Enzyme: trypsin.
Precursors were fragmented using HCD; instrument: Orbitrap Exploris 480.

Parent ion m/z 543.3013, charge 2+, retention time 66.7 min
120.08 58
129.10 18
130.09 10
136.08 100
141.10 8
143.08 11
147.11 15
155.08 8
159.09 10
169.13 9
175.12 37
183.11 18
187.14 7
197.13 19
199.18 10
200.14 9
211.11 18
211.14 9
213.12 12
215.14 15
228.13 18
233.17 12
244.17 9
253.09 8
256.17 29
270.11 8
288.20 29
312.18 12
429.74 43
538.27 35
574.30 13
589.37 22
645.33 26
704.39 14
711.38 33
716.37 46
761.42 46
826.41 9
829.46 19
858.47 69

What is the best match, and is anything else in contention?
#1 LNPGDSLTLR | 99%

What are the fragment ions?
175.12 y1
288.20 y2
589.37 y5
704.39 y6
761.42 y7
858.47 y8
429.74 y8++
228.13 b2
211.11 b2-NH3
200.14 a2
270.11 int. PGD
Apparently also in the isolation window: AALLAAGNDLR [z=2] - b2 143.08, b3 256.17, y5 574.30, y6 645.33, y7 716.37, y8 829.46